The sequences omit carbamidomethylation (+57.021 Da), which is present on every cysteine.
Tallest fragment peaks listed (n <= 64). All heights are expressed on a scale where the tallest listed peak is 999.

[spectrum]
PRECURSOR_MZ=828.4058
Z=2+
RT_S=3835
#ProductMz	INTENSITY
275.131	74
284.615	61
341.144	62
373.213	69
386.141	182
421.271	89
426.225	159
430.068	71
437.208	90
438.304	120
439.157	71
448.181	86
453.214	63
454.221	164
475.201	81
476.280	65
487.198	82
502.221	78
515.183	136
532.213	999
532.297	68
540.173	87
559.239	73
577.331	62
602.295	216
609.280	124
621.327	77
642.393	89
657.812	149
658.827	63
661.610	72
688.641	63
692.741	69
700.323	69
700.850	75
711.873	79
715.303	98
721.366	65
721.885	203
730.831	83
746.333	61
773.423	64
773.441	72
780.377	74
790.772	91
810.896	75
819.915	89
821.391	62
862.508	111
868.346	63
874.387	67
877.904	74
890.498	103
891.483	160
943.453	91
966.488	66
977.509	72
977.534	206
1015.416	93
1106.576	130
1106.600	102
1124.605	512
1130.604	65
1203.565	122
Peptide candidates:
1) KLPVGFTFSFPCQQ (confidence 85%)
PTMs: only the fixed ones; Error: -12.5 ppm; Explained intensity: 35%; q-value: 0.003; Observed mass: 1654.797 Da; Peptide ends: one end was not made by the enzyme; Order not fixed by the main ion series: K1-V4, G5-F6, T7-F8, P11-C12
Marked peaks: y4 532.213, b10 1124.605, b9 977.534, y4-NH3 515.183, b4 438.304, a8 862.508, b8 890.498, b10-H2O 1106.600, b6 642.393, b4-NH3 421.271, y2 275.131

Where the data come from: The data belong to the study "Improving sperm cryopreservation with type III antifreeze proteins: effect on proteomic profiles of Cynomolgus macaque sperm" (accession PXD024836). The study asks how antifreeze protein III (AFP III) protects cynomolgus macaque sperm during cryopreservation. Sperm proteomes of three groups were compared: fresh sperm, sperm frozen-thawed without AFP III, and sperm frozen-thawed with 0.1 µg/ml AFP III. Recorded for this sample: organism: Macaca fascicularis; material: sperm. Digestion was done with trypsin. The experiment used timsTOF Pro as its mass spectrometer.